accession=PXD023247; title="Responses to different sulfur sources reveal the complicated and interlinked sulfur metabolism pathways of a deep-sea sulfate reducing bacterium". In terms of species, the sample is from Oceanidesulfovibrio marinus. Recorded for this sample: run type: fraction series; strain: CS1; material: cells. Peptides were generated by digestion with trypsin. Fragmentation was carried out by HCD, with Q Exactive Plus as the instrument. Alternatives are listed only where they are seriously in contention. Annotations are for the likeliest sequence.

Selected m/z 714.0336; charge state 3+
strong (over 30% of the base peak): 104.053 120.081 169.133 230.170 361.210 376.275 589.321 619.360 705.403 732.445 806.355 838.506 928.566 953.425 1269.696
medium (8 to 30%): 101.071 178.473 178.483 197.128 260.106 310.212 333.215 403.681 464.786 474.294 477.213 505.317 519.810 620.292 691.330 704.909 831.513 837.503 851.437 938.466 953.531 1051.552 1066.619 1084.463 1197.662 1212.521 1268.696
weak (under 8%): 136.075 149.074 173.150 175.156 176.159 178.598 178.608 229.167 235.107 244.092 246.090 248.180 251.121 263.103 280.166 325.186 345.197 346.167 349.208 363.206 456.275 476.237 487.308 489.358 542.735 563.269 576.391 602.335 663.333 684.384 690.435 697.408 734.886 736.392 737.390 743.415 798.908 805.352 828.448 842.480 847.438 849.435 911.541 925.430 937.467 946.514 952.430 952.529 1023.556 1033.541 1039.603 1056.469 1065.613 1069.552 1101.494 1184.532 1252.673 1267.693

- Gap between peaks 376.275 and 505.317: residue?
  A residue mass of 129.043, that of glutamate (E), matches the observed gap of 129.042.

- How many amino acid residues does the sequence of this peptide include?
  Its length is 15 residues.

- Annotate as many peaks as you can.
  101.071: immonium Q, 104.053: immonium M, 120.081: immonium F, 169.133: int PV-CO, 197.128: int PV, 230.170: whole tag, 235.107: int DF-CO, 244.092: int NE, 260.106: int MQ, 263.103: int DF, 310.212: int PVL, 325.186: int QPV, 345.197: b1, 376.275: y1, 456.275: y6-NH3++, 464.786: y6++, 476.237: b2, 487.308: y2-H2O, 505.317: y2, 519.810: y7-H2O++, 563.269: b3, 602.335: y3-NH3, 619.360: y3, 620.292: b4, 663.333: a5, 691.330: b5, 732.445: y4, 806.355: b6, 831.513: y5, 911.541: y6-NH3, 925.430: a7, 928.566: y6, 953.425: b7, 1039.603: y7-NH3, 1056.469: a8, 1084.463: b8, 1184.532: a9, 1212.521: b9

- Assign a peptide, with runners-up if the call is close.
  #1 (+229.16)-DMSGADFMQPVLNEK(+229.16), confident, 99%
Further peaks fit a co-eluting peptide: (+229.16)-MLDFNSIK(+229.16) (2+, m/z 713.41): 474.294: b2, 489.358: y2, 576.391: y3, 589.321: b3, 690.435: y4, 736.392: b4, 837.503: y5, 937.467: b6, 952.529: y6, 1065.613: y7